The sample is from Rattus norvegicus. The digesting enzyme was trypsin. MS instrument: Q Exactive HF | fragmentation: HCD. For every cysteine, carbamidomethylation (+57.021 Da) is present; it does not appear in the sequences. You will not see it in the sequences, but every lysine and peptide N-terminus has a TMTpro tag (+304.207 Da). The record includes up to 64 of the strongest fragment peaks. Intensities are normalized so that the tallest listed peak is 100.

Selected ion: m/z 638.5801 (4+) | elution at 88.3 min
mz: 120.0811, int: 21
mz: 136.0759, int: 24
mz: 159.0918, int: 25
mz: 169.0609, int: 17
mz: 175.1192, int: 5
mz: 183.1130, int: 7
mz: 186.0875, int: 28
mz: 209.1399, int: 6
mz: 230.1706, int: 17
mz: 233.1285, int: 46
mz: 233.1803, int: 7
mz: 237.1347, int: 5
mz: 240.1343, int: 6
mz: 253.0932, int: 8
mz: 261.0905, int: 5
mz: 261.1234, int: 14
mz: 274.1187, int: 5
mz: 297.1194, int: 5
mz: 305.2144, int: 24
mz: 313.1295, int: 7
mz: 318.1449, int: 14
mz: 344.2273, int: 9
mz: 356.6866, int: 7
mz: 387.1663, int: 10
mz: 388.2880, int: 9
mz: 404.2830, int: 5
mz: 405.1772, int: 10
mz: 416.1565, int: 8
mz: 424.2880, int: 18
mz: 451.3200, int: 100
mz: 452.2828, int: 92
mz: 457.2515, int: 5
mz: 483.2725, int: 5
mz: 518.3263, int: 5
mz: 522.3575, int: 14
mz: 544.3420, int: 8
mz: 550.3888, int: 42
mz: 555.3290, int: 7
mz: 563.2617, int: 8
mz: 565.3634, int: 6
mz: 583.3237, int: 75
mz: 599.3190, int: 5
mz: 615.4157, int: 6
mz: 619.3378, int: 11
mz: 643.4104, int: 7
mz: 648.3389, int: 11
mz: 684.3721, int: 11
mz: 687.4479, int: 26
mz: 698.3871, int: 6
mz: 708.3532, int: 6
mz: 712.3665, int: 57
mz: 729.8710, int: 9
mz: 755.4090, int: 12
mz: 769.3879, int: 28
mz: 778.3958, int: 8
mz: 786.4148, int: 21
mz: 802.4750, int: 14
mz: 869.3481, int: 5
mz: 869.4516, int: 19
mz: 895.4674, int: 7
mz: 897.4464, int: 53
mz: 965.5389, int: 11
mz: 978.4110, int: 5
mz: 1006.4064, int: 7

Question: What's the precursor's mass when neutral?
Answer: The calculation (m/z − 1.00728) × 4 returns 2550.291 Da.

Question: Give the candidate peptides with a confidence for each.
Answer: FMEGQVPYGSWYDHVK 99%

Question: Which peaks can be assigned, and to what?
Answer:
* 120.0811 = immonium F
* 136.0759 = immonium Y
* 159.0918 = immonium W
* 186.0875 = internal GQ
* 209.1399 = internal HV-CO
* 233.1285 = internal PY-CO
* 237.1347 = internal HV
* 253.0932 = internal DH
* 261.0905 = internal ME
* 261.1234 = internal PY
* 274.1187 = internal SW
* 305.2144 = tag ion
* 318.1449 = internal PYG
* 344.2273 = y3(2+)
* 405.1772 = internal PYGS
* 416.1565 = internal YDH
* 424.2880 = a1
* 451.3200 = y1
* 452.2828 = b1
* 483.2725 = y5(2+)
* 550.3888 = y2
* 555.3290 = a2
* 583.3237 = b2
* 648.3389 = y8(2+)
* 684.3721 = a3
* 687.4479 = y3
* 712.3665 = b3
* 729.8710 = y9(2+)
* 769.3879 = b4
* 778.3958 = y10(2+)
* 802.4750 = y4
* 869.4516 = a5
* 897.4464 = b5
* 965.5389 = y5